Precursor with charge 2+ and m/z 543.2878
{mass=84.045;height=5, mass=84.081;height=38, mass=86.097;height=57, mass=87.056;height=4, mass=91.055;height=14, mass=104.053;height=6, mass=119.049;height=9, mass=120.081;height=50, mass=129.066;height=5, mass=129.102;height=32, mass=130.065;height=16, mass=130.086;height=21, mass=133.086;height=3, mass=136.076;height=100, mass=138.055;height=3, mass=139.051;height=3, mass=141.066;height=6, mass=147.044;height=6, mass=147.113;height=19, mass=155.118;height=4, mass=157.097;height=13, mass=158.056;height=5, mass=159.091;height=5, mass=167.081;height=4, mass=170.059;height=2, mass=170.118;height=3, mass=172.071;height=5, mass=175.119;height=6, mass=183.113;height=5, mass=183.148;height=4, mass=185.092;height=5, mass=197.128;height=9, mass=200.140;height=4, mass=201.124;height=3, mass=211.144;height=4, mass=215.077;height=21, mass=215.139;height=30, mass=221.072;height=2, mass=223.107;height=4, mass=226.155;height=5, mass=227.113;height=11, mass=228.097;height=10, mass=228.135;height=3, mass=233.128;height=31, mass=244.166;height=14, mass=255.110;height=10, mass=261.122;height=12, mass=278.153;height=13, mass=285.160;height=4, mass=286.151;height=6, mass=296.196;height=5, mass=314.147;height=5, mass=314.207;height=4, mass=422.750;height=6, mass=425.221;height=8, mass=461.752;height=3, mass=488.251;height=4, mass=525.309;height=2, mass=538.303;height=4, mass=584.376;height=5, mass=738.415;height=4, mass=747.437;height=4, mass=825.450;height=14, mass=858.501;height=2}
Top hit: YPSSLLFMK (99%)
Modifications: none
Molecular formula: C52H80N10O13S
Calculated mass: 1084.5627 Da
Precursor mass error: -1.5 ppm
Matched intensity: 62%
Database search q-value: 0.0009
From protein: Glycosyl transferases group 1 family protein (BG04_3441, A0A0B6APW1)
Residues: 64-72
Species: Priestia megaterium
Neutral mass: 1084.561 Da
Residues whose order the peaks leave open: S4-L5
Annotated peaks: 136.076 (Y immonium) | 86.097 (L/I immonium) | 120.081 (F immonium) | 84.081 (K-17 immonium) | 129.102 (y1-18) | 233.128 (a2) | 130.086 (y1-17) | 147.113 (y1) | 825.450 (y7) | 278.153 (y2) | 157.097 (internal PS-28) | 261.122 (b2) | 425.221 (y3) | 104.053 (M immonium) | 185.092 (internal PS) | 296.196 (internal SLL-18) | 183.113 (internal SL-18) | 738.415 (y6) | 314.207 (internal SLL) | 538.303 (y4) | 167.081 (internal PS-18) | 461.752 (y8^2) | 201.124 (internal SL)

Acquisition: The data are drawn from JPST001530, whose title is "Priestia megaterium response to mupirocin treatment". The sample was taken from Priestia megaterium NBRC 15308 = ATCC 14581. Sample conditions: strain: NBRC 15308 (ATCC 14581). Protease for the digest: trypsin. Recorded on Q Exactive.